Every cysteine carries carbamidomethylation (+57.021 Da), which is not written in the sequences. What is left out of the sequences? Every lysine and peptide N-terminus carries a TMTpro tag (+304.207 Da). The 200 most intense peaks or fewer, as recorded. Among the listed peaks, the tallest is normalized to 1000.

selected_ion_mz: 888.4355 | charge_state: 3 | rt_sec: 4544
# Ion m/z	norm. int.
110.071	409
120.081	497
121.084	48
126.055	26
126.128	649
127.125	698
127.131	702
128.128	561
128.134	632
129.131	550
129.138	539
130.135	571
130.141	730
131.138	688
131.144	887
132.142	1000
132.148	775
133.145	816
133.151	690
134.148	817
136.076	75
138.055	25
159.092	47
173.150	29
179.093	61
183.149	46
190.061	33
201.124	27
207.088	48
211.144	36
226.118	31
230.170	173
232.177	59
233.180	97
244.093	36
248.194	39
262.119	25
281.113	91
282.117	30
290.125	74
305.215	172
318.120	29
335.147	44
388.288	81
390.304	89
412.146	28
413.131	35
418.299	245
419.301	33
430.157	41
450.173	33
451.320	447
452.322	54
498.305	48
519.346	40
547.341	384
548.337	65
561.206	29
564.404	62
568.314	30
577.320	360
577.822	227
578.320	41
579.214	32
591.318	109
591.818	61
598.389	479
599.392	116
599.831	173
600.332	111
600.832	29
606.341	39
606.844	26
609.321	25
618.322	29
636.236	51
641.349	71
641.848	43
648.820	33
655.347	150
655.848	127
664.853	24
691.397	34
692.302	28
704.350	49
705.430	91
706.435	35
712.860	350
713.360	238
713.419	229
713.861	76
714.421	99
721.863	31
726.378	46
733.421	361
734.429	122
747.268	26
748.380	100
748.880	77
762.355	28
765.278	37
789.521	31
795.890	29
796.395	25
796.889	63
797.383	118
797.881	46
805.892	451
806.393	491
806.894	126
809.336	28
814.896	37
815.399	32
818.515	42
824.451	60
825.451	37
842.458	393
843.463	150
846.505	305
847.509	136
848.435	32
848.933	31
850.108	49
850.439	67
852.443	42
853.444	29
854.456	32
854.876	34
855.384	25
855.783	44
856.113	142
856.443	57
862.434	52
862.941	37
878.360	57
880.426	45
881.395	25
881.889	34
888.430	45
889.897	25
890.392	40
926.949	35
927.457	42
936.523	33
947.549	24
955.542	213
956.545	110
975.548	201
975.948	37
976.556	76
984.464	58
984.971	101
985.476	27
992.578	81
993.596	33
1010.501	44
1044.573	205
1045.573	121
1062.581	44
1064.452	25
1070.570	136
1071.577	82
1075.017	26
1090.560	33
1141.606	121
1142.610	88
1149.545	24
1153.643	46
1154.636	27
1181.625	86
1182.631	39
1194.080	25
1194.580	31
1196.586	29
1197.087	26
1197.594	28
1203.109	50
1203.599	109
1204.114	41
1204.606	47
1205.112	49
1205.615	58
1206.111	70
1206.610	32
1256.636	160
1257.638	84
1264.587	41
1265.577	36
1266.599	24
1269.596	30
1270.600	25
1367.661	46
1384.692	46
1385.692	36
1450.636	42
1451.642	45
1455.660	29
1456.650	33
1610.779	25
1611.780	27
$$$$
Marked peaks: y1 (451.320) | y2 (598.389) | y3 (713.419) | y4 (842.458) | y5 (955.542) | y6 (1070.570) | y7 (1141.606) | y8 (1256.636) | y9 (1384.692) | b1 (418.299) | b2 (547.341) | b3 (733.421) | b4 (846.505) | b5 (975.548) | b11^2 (854.876) | b13^2 (975.948) | y4-H2O (824.451) | y9-NH3 (1367.661) | y11-H3PO4^2 (795.890) | b6-H3PO4 (1044.573) | b7-H3PO4 (1181.625) | b7-H3PO4^2 (591.318) | b8-H3PO4^2 (655.347) | b9-H3PO4^2 (712.860) | b10-H3PO4^2 (748.380) | b11-H3PO4 (1610.779) | b11-H3PO4^2 (805.892) | b12-H3PO4^2 (862.434) | b13-H3PO4^2 (926.949) | b14-H3PO4^2 (984.464) | a1 (390.304) | a2 (519.346) | a3 (705.430) | a4 (818.515) | a5 (947.549) | precursor-H3PO4^3 (855.783) | precursor^3 (888.430) | internal-QD (244.093) | internal-QDAD (430.157) | imm. H (110.071) | imm. F (120.081) | imm. W (159.092) | whole tag (305.215) | reporter (126.128) | reporter (127.125) | reporter (127.131) | reporter (128.128) | reporter (128.134) | reporter (129.131) | reporter (129.138) | reporter (130.135) | reporter (130.141) | reporter (131.138) | reporter (131.144) | reporter (132.142) | reporter (132.148) | reporter (133.145) | reporter (133.151) | reporter (134.148) | imm. F isotope (121.084) | b1 isotope (419.301) | y1 isotope (452.322) | b7-H3PO4^2 isotope (591.818) | y2 isotope (599.392) | b8-H3PO4^2 isotope (655.848) | a3 isotope (706.435) | b9-H3PO4^2 isotope (713.360) | b9-H3PO4^2 2nd isotope (713.861) | y3 isotope (714.421) | b3 isotope (734.429) | b10-H3PO4^2 isotope (748.880) | y11-H3PO4^2 isotope (796.395) | b11-H3PO4^2 isotope (806.393) | b11-H3PO4^2 2nd isotope (806.894) | y4-H2O isotope (825.451) | y4 isotope (843.463) | b4 isotope (847.509) | b11^2 isotope (855.384) | b12-H3PO4^2 isotope (862.941) | b13-H3PO4^2 isotope (927.457) | y5 isotope (956.545) | b5 isotope (976.556) | b14-H3PO4^2 isotope (984.971) | b14-H3PO4^2 2nd isotope (985.476) | b6-H3PO4 isotope (1045.573) | y6 isotope (1071.577) | y7 isotope (1142.610) | b7-H3PO4 isotope (1182.631) | y8 isotope (1257.638) | y9 isotope (1385.692) | b11-H3PO4 isotope (1611.780)
Proposed peptide: IEWLES[Phospho]HQDADIEDFK 99%
Calculated mass: 2662.2813 Da
Error: +1.3 ppm
Explained intensity: 80%
Bond coverage: 14 of 15
From protein: Endoplasmic reticulum chaperone BiP (HSPA5, P11021)
Location: 602-617
Taxon: Homo sapiens
Precursor neutral mass: 2662.285 Da
Order taken from the database: S6-H7

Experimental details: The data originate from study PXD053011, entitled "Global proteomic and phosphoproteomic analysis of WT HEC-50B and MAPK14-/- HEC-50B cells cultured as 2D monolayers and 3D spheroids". Origin (species): Homo sapiens. Experimental condition: strain: HEC-50B; material: cells; time: 12 days culture; extract: phosphopeptides (Fe-NTA enrichment); mixed conditions: wild type and MAPK14 knockout, 2D monolayer and 3D spheroid; fraction: 2. Proteins were digested with trypsin. Spectra from Orbitrap Exploris 480, fragmentation method HCD.